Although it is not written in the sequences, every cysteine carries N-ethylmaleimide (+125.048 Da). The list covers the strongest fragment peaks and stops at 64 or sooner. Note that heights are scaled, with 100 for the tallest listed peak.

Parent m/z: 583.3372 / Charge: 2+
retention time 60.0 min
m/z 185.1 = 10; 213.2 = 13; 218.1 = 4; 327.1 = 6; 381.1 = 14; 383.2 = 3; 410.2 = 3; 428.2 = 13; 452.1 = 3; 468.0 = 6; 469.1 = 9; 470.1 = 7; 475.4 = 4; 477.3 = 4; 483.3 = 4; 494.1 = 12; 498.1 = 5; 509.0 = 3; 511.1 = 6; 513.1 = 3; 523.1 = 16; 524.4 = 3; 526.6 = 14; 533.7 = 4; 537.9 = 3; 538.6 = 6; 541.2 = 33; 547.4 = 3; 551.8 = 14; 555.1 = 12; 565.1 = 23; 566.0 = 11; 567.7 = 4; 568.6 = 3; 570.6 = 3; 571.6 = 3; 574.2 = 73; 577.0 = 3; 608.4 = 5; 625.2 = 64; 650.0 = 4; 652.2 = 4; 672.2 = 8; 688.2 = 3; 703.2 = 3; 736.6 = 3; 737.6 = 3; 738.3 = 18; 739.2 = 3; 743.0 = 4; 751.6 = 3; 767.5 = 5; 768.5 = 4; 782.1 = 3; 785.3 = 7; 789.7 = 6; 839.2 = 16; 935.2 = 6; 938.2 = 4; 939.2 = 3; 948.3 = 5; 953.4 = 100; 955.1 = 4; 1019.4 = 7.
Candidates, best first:
* VINTIMLYAK - 99%
Molecular formula: C54H92N12O14S
Monoisotopic mass: 1164.6577 Da
Precursor mass error: +1.9 ppm
Explained intensity: 65%
Cleavages seen: 9 of 9
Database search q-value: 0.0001
Order not fixed by the main ion series: none
Assignments: 185.1 [a2] | 213.2 [b2] | 218.1 [y2] | 327.1 [b3] | 381.1 [y3] | 410.2 [b4-H2O] | 428.2 [b4] | 494.1 [y4] | 523.1 [b5-H2O] | 533.7 [y9(2+)] | 541.2 [b5] | 574.2 [parent-H2O(2+)] | 625.2 [y5] | 672.2 [b6] | 738.3 [y6] | 739.2 [y6+i] | 785.3 [b7] | 839.2 [y7] | 953.4 [y8] | 1019.4 [b9]

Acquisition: Digestion enzyme: trypsin. Which instrument and fragmentation? Orbitrap Fusion Lumos and CID. Fragment masses are of low resolution, good to about 0.5 m/z.